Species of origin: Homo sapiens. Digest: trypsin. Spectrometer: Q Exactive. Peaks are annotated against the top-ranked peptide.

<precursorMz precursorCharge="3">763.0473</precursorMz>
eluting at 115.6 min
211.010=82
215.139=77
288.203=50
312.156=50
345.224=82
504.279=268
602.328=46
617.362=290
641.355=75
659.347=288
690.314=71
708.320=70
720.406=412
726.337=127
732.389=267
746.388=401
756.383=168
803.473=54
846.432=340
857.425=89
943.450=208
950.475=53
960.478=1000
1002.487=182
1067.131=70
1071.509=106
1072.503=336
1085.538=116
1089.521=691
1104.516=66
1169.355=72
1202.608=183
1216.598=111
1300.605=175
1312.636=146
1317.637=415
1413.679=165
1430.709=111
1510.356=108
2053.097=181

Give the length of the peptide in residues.
Peptide length = 20 residues.

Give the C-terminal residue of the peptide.
That is arginine (R).

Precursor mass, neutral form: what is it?
A neutral mass of 2286.120 Da follows from (m/z − 1.00728) × 3.

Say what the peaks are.
288.203 y2 +LR, 504.279 y4 +SE, 617.362 y5 +I, 732.389 y6 +D, 846.432 y7 +N, 960.478 y8 +N, 1089.521 y9 +Q[Deamidated], 1202.608 y10 +L, 1317.637 y11 +D, 1430.709 y12 +L, 857.425 b8, 1085.538 b10 +LD, 943.450 y8-NH3, 1071.509 y9-H2O, 1072.503 y9-NH3, 1300.605 y11-NH3, 1413.679 y12-NH3, 312.156 b3-H2O, 726.337 b7-H2O, 215.139 a2, 641.355 PDTTLL internal

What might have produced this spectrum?
EISPDTTLLDLQ[Deamidated]NNDISELR
P(correct): 99%